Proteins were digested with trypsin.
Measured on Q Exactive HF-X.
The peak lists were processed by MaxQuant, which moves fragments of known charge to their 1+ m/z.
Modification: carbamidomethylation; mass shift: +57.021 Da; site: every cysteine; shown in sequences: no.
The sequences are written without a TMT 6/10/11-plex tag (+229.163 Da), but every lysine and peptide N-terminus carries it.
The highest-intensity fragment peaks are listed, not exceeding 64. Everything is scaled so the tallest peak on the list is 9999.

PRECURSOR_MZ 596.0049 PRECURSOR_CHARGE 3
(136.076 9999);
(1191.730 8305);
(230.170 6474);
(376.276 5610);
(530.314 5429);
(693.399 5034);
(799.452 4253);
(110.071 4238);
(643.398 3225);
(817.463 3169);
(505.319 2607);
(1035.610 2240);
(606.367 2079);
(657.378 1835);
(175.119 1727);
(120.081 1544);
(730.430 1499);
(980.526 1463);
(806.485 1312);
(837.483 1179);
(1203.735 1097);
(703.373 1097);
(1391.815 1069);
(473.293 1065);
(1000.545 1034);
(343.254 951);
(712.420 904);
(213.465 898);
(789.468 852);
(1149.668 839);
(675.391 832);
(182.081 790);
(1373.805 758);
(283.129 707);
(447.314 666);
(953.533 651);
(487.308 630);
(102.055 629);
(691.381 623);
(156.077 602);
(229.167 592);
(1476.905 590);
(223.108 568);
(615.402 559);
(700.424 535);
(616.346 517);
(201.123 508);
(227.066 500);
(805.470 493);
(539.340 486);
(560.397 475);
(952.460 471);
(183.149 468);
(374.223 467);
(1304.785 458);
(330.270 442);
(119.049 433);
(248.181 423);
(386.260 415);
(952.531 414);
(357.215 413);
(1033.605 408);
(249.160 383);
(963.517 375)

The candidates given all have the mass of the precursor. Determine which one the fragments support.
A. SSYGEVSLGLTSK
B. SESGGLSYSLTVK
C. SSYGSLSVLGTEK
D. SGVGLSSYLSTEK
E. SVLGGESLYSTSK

(D)

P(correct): 99%
Fragment annotation: 136.08 imm(Y); 230.17 cleaved tag; 376.28 y1; 530.31 b4; 693.40 y4; 799.45 b7-H2O; 643.40 b5; 817.46 b7; 505.32 y2; 606.37 y3; 730.43 b6; 980.53 b8; 806.49 y5; 473.29 b3; 712.42 b6-H2O; 789.47 a7; 675.39 y4-H2O; 487.31 y2-H2O; 102.06 imm(E); 615.40 a5; 201.12 internal LS; 374.22 b2; 952.53 a8; 357.22 internal VGLS